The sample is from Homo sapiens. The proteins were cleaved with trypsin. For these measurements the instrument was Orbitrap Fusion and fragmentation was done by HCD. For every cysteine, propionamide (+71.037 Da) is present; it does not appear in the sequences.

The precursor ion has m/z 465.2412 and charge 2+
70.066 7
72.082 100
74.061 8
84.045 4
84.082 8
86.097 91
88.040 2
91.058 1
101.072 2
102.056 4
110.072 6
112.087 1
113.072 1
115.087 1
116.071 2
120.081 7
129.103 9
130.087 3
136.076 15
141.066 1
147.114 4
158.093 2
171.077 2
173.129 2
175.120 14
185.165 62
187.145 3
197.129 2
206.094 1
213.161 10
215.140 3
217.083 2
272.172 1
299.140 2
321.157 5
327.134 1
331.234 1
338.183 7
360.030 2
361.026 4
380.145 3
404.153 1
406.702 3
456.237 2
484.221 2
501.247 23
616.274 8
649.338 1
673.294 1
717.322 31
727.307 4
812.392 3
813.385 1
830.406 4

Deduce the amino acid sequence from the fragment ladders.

The precursor at m/z 465.2412 with charge 2+ has a neutral mass of 928.468 Da.

In the y series, reading runs from the C-terminus and begins at water plus a proton (19.018):
y1 175.120: +156.102 = R
y2 338.183: +163.063 = Y
y3 501.247: +163.064 = Y
y4 616.274: +115.027 = D
y5 717.322: +101.048 = T
y6 830.406: +113.084 = L/I
MH+ minus the last y ion: 99.07 = V

VLTDYYR matches; calculated mass 928.465 Da. The steps do not tell L from I, so the letters chosen there are not shown by the ladders.

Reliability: 0.99
Annotated peaks:
175.120	y1
338.183	y2
501.247	y3
616.274	y4
717.322	y5
830.406	y6
213.161	b2
158.093	y1-17
321.157	y2-17
484.221	y3-17
812.392	y6-18
813.385	y6-17
406.702	y6-18(2+)
185.165	a2
456.237	p-18(2+)
187.145	internal-LT-28
197.129	internal-LT-18
215.140	internal-LT
217.083	internal-TD
299.140	internal-YY-28
327.134	internal-YY
380.145	internal-TDY
72.082	imm. V
74.061	imm. T
86.097	imm. L/I
88.040	imm. D
112.087	imm. R-17
136.076	imm. Y